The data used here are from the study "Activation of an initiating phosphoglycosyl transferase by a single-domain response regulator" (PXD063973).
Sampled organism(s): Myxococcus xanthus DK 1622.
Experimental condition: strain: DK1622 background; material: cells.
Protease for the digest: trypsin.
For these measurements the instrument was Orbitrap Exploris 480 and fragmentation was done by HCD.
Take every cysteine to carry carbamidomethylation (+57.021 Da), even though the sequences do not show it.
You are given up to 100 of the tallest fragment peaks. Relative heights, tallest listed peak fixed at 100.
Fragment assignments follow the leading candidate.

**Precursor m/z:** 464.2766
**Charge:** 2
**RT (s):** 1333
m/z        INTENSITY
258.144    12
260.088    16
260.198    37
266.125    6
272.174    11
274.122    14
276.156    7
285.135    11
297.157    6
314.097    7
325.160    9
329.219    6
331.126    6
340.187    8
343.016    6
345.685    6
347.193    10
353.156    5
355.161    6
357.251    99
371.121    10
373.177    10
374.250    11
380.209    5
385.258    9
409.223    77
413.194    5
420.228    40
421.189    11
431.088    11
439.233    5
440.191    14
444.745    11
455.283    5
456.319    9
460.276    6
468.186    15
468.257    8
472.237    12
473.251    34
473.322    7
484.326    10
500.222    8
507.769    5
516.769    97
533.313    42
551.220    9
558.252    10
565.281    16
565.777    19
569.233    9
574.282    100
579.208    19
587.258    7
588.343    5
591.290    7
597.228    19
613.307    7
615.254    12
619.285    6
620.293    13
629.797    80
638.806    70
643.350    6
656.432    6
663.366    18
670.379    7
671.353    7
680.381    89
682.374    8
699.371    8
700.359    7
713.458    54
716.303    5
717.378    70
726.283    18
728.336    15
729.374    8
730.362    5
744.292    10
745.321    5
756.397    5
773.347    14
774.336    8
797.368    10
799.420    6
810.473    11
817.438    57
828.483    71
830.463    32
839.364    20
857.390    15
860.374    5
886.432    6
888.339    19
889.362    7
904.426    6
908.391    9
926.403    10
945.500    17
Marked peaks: 260.20 is y2, 357.25 is y3, 456.32 is y4, 472.24 is b5, 656.43 is y6, 713.46 is y7, 810.47 is y8-18, 828.48 is y8
Interpretation: VDGSLVPLK (prob. 90%)
Formula: C42H74N10O13
Calculated mass: 926.5437 Da
Mass error: -5.4 ppm
Matched intensity: 16%
Bond coverage: 6 of 8
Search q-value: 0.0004
Source protein: Twitching mobility protein (pilT, Q1DAU3)
Residues: 53-61
Organism: Myxococcus xanthus
Another precursor seems to contribute: IEDSGAHFLCIK, 3+, precursor 463.90. Ions: 420.23 is y3, 533.31 is y4, 680.38 is y5, 817.44 is y6, 945.50 is y8